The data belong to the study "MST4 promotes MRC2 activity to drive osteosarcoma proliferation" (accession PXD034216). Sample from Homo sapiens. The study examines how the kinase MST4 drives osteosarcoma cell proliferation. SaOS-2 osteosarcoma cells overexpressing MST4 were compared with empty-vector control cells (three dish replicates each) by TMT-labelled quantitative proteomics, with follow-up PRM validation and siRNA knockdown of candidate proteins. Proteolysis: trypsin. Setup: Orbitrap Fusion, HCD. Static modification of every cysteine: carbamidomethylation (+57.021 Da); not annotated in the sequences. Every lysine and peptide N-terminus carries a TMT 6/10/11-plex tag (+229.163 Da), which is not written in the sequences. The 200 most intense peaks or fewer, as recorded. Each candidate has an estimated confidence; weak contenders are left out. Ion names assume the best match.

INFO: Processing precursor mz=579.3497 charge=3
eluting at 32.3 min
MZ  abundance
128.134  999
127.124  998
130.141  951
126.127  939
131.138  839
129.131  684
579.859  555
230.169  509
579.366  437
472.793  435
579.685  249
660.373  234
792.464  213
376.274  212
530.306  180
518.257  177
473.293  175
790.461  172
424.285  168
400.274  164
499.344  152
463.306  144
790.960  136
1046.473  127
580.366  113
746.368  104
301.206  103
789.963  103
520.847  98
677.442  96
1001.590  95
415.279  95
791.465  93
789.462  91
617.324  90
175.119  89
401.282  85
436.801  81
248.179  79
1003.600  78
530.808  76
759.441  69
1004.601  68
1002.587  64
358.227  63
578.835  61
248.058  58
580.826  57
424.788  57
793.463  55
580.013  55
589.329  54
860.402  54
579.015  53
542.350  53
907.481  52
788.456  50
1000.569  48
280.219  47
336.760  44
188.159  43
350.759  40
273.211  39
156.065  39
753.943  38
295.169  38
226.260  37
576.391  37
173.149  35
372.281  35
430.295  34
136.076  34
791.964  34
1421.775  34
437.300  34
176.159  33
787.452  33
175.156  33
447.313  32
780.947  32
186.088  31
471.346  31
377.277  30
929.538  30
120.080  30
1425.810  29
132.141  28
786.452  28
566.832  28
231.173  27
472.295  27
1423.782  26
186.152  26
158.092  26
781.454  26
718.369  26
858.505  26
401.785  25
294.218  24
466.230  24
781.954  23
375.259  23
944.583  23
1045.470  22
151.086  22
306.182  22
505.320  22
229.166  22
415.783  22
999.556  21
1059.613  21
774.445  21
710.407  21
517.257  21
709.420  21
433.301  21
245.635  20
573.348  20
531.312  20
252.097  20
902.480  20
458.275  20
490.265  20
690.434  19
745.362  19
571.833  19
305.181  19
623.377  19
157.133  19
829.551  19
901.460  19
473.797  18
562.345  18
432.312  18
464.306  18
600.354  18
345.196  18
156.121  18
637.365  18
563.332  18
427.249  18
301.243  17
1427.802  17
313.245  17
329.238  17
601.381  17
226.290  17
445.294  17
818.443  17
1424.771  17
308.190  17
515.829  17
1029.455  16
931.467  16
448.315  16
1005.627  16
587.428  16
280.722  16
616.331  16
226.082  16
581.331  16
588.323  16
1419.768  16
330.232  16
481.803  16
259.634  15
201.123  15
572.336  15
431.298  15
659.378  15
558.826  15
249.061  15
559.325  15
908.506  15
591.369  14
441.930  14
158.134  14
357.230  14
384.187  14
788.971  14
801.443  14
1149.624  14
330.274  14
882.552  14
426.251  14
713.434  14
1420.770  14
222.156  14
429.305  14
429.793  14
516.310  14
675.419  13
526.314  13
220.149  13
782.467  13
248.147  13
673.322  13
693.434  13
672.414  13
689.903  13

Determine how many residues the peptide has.
9 residues in total.

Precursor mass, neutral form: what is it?
The expression (m/z − 1.00728) × 3 evaluates to 1735.027 Da.

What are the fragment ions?
  126.127 reporter ion
  127.124 reporter ion
  128.134 reporter ion
  129.131 reporter ion
  130.141 reporter ion
  131.138 reporter ion
  132.141 reporter ion isotope
  230.169 whole tag
  231.173 whole tag isotope
  294.218 b1(2+)
  350.759 b2(2+)
  376.274 y1
  377.277 y1 isotope
  415.279 b3(2+)
  415.783 b3(2+) isotope
  445.294 y2-H2O
  463.306 y2
  464.306 y2 isotope
  472.793 b4(2+)
  473.293 b4(2+) isotope
  473.797 b4(2+) 2nd isotope
  530.306 b5(2+)
  530.808 b5(2+) isotope
  531.312 b5(2+) 2nd isotope
  573.348 precursor-H2O(3+)
  576.391 y3
  587.428 b1
  677.442 y4
  792.464 y5
  793.463 y5 isotope
  829.551 b3
  944.583 b4
  1059.613 b5
  1149.624 y8

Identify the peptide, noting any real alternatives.
KLEN[+0.9840]DTISK
Reliability: 0.99

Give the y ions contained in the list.
y1, y2, y3, y4, y5 and y8.

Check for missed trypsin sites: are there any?
Count: 1. Location: after K1.

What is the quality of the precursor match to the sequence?
The deviation from the calculated m/z of 579.3518 is -3.6 ppm.

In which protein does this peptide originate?
Coiled-coil domain-containing protein 6 (CCDC6, Q16204), residues 180 to 188.